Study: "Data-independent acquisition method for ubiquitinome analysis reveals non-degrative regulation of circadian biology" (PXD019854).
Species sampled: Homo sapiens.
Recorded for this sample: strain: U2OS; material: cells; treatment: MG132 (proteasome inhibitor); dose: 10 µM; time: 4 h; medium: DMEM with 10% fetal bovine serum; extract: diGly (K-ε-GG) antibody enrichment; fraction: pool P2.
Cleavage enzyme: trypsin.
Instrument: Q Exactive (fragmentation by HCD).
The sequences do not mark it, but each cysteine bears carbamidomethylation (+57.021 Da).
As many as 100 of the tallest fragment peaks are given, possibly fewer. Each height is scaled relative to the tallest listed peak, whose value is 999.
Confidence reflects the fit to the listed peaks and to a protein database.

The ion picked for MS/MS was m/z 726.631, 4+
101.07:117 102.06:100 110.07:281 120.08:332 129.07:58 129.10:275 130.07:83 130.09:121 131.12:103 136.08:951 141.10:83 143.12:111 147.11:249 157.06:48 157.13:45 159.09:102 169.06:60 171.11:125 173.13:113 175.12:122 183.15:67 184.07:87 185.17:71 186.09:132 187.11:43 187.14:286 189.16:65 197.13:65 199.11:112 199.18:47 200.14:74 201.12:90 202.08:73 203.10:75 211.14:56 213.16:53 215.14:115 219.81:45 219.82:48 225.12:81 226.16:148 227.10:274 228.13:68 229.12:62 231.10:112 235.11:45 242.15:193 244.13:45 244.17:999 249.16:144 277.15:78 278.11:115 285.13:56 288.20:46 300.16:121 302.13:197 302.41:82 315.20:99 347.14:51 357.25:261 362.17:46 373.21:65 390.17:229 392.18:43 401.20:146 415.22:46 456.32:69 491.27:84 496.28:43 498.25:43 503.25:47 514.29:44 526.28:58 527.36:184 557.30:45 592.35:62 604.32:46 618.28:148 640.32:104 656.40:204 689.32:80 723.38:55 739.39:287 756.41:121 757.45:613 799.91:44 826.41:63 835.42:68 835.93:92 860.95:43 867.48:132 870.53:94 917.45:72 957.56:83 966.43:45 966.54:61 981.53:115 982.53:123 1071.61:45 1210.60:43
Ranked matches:
1. IQFHNVK(+114.04)PEYLDAYNSLTEAVLPK - 99%
Explained intensity: 80%; Bond coverage: 18 of 23; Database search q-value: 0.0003; Taxon: Homo sapiens; Order not shown by the fragments: I1-Q2, F3-H4, P8-E9, Y10-D12
Marked peaks:
147.11 y1
244.17 y2
357.25 y3
456.32 y4
527.36 y5
656.40 y6
757.45 y7
870.53 y8
957.56 y9
1071.61 y10
242.15 b2
526.28 b4
640.32 b5
739.39 b6
981.53 b7
491.27 b7^2
604.32 b9^2
799.91 b12^2
835.42 b13^2
129.10 y1-18
130.09 y1-17
226.16 y2-18
225.12 b2-17
826.41 b13-18^2
143.12 internal-AV-28
171.11 internal-AV
173.13 internal-SL-28
183.15 internal-LP-28
184.07 internal-NS-18
185.17 internal-VL-28
187.14 internal-LT-28
197.13 internal-LT-18
199.11 internal-PE-28
201.12 internal-SL
202.08 internal-NS
203.10 internal-TE-28
211.14 internal-LP
213.16 internal-VL
215.14 internal-LT
227.10 internal-PE
229.12 internal-LD
231.10 internal-TE
235.11 internal-AY
249.16 internal-YL-28
277.15 internal-YL
278.11 internal-YN
285.13 internal-FH
300.16 internal-LDA
302.13 internal-TEA
390.17 internal-PEY
392.18 internal-YLD
401.20 internal-TEAV
415.22 internal-LTEA
498.25 internal-FHNV
503.25 internal-PEYL
618.28 internal-PEYLD
689.32 internal-PEYLDA
101.07 Q immonium
102.06 E immonium
110.07 H immonium
120.08 F immonium
136.08 Y immonium
982.53 b7 M+1